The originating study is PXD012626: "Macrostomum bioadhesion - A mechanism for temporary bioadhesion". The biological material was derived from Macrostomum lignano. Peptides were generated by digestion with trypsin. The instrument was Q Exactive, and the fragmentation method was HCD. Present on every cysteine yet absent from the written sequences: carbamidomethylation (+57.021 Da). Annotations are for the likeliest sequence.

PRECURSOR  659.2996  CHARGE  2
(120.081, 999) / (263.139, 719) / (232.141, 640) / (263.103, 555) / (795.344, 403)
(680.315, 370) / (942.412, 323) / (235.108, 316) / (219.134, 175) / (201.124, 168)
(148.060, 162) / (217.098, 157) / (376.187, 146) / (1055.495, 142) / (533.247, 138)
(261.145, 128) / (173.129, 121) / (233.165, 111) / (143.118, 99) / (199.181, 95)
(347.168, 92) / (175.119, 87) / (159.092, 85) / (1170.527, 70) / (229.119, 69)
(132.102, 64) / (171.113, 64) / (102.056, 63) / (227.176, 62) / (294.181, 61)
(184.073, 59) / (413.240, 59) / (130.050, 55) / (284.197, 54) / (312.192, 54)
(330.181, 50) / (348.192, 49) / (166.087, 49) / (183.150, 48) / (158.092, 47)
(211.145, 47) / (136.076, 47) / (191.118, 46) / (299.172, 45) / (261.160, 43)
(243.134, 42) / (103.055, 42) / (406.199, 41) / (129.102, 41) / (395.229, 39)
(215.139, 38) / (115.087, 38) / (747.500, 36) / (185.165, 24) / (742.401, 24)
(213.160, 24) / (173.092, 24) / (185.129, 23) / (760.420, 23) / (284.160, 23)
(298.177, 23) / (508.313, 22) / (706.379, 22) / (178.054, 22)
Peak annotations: 175.119 -> y1 | 232.141 -> y2 | 347.168 -> y3 | 533.247 -> y4 | 680.315 -> y5 | 795.344 -> y6 | 942.412 -> y7 | 1055.495 -> y8 | 1170.527 -> y9 | 263.103 -> b2 | 376.187 -> b3 | 158.092 -> y1-NH3 | 235.108 -> a2 | 348.192 -> a3 | 201.124 -> internal DL-CO | 229.119 -> internal DL | 233.165 -> internal LF-CO | 261.160 -> internal LF | 120.081 -> imm F | 159.092 -> imm W
Candidate sequences:
1. FDLFDFWDGR	0.99
Calculated monoisotopic mass: 1316.5826 Da | Mass error: +1.6 ppm | Intensity explained: 61% | Neutral mass: 1316.585 Da | Termini: one end was not made by the enzyme